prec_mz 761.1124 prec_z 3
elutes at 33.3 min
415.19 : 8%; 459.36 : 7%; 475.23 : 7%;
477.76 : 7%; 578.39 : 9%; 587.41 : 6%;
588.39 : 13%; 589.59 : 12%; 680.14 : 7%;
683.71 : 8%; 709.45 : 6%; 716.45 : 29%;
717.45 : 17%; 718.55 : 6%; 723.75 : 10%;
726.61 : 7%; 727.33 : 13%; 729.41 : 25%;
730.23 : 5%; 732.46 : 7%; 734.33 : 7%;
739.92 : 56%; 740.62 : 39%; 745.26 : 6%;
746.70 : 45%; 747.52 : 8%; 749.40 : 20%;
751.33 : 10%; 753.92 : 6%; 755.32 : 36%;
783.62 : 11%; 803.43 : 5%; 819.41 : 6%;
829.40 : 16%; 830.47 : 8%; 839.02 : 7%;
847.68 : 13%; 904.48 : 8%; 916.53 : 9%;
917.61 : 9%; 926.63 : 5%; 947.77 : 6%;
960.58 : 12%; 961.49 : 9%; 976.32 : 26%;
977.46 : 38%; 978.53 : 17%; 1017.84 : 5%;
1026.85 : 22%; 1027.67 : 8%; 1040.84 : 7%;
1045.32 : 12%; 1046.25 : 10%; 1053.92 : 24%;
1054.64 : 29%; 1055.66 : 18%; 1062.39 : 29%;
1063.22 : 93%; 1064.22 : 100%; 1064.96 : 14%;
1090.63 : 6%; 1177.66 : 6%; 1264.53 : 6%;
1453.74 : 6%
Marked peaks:
732.46: y4
819.41: y5
977.46: y7
1090.63: y8
1177.66: y9
683.71: y11(2+)
727.33: y12(2+)
783.62: y13(2+)
847.68: y14(2+)
947.77: y16(2+)
976.32: y17(2+)
475.23: b3
588.39: b4
716.45: b5
829.40: b6
916.53: b7
1053.92: b17(2+)
960.58: y7-17
587.41: b10-18(2+)
1045.32: b17-18(2+)
755.32: precursor-18(3+)
717.45: b5 iso1
830.47: b6 iso1
961.49: y7-17 iso1
978.53: y7 iso1
Suggested sequence: (tmt)-TGSLQLSSTSIGTSSLK(tmt)R
Estimated confidence: firm
Runners-up: none
Modified residues: a TMT 6/10/11-plex tag on the N-terminus and a TMT 6/10/11-plex tag on K17
Molecular formula: C91[13C]8H175N25[15N]2O33
Intensity explained: 34%
Bonds covered: 13 of 17
Taxon: Mus musculus

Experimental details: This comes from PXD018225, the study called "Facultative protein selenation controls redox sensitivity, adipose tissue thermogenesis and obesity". The sample was prepared from Mus musculus. The protease used was trypsin. Tandem mass spectra were obtained on LTQ Orbitrap Velos by means of CID fragmentation. Low-resolution MS/MS; allow 0.5 m/z on fragment masses.